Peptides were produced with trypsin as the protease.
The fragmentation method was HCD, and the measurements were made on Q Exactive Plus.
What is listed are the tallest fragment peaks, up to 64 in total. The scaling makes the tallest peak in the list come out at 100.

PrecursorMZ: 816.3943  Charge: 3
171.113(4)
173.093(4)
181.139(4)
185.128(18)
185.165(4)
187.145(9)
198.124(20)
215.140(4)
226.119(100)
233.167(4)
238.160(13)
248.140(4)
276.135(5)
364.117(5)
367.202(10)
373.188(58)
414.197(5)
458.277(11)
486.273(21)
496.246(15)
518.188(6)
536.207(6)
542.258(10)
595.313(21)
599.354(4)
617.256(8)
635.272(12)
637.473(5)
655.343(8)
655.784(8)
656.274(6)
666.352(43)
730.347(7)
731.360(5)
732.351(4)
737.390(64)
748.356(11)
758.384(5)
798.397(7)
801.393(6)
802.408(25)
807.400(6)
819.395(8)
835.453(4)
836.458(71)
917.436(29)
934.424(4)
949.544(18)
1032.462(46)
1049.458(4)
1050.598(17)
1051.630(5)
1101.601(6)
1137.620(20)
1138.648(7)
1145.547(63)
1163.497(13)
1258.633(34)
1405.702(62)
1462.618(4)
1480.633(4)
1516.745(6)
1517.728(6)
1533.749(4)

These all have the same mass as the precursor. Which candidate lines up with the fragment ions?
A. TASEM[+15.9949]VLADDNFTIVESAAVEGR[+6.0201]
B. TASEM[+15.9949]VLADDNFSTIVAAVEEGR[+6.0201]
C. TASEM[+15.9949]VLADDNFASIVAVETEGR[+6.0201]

Final answer: B, TASEM[+15.9949]VLADDNFSTIVAAVEEGR[+6.0201].

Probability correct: 99%
Assignments: 173.093 (b2); 181.139 (y1); 238.160 (y2); 364.117 (int. SEM[+15.9949]); 367.202 (y3); 496.246 (y4); 518.188 (b5-H2O); 536.207 (b5); 595.313 (y5); 617.256 (b6-H2O); 635.272 (b6); 666.352 (y6); 730.347 (b7-H2O); 737.390 (y7); 748.356 (b7); 819.395 (b8); 836.458 (y8); 934.424 (b9); 949.544 (y9); 1049.458 (b10); 1050.598 (y10); 1137.620 (y11); 1163.497 (b11); 1480.633 (b14-H2O)